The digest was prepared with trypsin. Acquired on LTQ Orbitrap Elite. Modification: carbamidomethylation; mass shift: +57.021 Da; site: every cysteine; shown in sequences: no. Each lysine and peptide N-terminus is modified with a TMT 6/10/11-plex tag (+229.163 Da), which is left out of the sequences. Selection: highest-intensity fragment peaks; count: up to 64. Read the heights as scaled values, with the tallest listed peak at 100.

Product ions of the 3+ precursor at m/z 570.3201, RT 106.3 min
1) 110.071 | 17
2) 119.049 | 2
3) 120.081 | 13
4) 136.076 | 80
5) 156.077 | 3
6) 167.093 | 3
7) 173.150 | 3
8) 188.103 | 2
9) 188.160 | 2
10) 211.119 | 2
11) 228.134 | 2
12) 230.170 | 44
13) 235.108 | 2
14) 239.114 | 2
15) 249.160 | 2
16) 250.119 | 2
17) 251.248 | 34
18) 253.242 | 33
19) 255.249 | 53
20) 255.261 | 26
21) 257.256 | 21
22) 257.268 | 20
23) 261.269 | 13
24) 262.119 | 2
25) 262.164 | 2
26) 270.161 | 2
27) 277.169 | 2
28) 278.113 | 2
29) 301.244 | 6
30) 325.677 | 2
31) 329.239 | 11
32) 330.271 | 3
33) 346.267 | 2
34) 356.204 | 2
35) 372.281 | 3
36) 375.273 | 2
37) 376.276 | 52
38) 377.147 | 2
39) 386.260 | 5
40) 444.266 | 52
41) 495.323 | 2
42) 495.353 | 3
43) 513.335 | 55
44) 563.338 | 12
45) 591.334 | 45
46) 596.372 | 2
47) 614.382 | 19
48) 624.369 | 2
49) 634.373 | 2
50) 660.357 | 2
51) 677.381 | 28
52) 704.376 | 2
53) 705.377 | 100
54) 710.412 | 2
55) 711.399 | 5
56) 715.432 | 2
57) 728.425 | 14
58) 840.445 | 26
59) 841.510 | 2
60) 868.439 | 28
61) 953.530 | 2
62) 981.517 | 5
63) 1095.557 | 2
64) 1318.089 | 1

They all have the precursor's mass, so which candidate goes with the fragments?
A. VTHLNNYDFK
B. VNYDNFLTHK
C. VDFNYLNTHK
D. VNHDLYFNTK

Select C (VDFNYLNTHK). Totals of matched b and y ions: 2 for A, 5 for B, 11 for C and 2 for D.

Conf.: 0.99
Matched peaks:
376.28 → y1
513.34 → y2
614.38 → y3
728.43 → y4
841.51 → y5
329.24 → b1
444.27 → b2
591.33 → b3
705.38 → b4
868.44 → b5
981.52 → b6
495.32 → y2-H2O
596.37 → y3-H2O
710.41 → y4-H2O
711.40 → y4-NH3
356.20 → y4-NH3++
301.24 → a1
563.34 → a3
677.38 → a4
840.45 → a5
953.53 → a6
211.12 → internal TH-CO
228.13 → internal LN
239.11 → internal TH
250.12 → internal NY-CO
262.12 → internal FN
278.11 → internal NY
377.15 → internal DFN
110.07 → imm(H)
120.08 → imm(F)
136.08 → imm(Y)
230.17 → tag ion